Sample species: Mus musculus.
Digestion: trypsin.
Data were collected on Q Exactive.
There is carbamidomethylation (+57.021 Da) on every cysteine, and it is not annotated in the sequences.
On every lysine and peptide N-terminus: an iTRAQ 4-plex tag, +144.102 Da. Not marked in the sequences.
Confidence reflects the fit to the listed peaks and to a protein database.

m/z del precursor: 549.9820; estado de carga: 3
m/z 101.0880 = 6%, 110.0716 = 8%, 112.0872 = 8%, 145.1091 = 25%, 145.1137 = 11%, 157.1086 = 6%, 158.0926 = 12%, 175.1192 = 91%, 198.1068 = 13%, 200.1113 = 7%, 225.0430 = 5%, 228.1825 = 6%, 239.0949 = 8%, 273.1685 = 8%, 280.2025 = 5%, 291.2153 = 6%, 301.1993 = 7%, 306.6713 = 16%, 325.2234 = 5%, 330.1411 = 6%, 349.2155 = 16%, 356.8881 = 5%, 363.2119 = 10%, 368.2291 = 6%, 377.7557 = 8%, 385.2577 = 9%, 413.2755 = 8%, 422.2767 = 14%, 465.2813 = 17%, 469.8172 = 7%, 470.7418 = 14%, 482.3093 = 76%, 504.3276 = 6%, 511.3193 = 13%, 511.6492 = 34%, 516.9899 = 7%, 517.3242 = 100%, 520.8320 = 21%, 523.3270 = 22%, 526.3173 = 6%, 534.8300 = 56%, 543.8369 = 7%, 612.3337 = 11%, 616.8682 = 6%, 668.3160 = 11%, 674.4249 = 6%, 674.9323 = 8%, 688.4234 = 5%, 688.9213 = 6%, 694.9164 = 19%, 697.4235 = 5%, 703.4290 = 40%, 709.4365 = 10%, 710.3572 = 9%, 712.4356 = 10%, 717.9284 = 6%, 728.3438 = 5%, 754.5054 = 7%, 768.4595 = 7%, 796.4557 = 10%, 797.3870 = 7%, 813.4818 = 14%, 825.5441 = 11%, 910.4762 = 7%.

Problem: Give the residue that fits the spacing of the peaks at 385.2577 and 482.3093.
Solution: Taking the difference yields 97.0516, in agreement with proline (P), residue mass 97.0528.

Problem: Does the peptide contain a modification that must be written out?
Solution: Yes, specifically phosphorylation on S4.

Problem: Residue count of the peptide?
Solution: Length: 11 residues.

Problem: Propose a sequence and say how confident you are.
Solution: RQNS(+79.97)LAKPPLR
ID confidence: 0.99

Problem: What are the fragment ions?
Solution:
imm R-NH3 112.0872
tag ion 145.1091
y1-H2O 157.1086
y1-NH3 158.0926
y1 175.1192
b4-H3PO4++ 306.6713
b5-H3PO4++ 363.2119
y3-NH3 368.2291
y5++ 377.7557
y3 385.2577
y6++ 413.2755
y4-NH3 465.2813
y7++ 469.8172
y4 482.3093
y8-H3PO4++ 504.3276
precursor-H3PO4+++ 517.3242
b7-H3PO4++ 534.8300
b4-H3PO4 612.3337
b10-H3PO4++ 688.4234
b10-H3PO4++ M+1 688.9213
y5 754.5054
b6-H3PO4 796.4557
y6 825.5441

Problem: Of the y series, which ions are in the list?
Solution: y1, y3, y4, y5, y6 and y7.